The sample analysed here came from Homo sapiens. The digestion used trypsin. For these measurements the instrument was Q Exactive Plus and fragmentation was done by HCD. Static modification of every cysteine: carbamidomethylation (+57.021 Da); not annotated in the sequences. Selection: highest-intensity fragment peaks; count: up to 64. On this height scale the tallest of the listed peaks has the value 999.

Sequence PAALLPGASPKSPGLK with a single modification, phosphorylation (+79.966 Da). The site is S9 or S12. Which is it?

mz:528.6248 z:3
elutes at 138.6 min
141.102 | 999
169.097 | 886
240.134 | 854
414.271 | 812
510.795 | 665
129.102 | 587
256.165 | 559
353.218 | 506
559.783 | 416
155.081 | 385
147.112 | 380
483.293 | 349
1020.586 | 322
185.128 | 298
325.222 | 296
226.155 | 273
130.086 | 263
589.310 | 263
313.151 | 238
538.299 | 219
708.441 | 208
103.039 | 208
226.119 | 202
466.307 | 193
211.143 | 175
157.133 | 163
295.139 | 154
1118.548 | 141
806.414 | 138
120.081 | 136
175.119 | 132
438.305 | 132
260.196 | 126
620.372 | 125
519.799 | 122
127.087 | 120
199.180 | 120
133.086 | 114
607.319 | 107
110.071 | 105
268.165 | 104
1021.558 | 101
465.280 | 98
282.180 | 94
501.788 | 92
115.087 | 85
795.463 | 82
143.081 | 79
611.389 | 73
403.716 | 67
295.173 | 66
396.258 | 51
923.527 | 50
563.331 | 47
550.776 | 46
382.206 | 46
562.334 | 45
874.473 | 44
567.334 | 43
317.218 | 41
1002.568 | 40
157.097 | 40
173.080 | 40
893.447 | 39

The site is S12: PAALLPGASPKS(+79.97)PGLK. Placement on S12 fits y7++ at 403.716 and y7 at 806.414; placement on S9 does not.

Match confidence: almost certain, 99%
Ion assignments: 115.09: internal AA-CO; 127.09: internal PG-CO; 129.10: y1-H2O; 130.09: y1-NH3; 141.10: a2; 143.08: internal AA; 147.11: y1; 155.08: internal PG; 157.13: internal AL-CO; 169.10: b2; 185.13: internal AL; 211.14: internal LP; 226.12: internal PGA; 226.16: internal PK; 240.13: b3; 256.17: internal AAL; 260.20: y2; 268.17: internal LPG; 313.15: internal PGAS; 317.22: y3; 325.22: a4; 353.22: b4; 396.26: y4-H2O; 403.72: y7++; 414.27: y4; 483.29: y5-H3PO4; 510.80: y11-H3PO4++; 538.30: internal PGASPK; 550.78: y11-H2O++; 559.78: y11++; 567.33: y12-H3PO4++; 607.32: y12-H2O++; 611.39: y6-H3PO4; 620.37: b7; 708.44: y7-H3PO4; 795.46: y8-H3PO4; 806.41: y7; 893.45: y8; 923.53: y10-H3PO4; 1020.59: y11-H3PO4; 1118.55: y11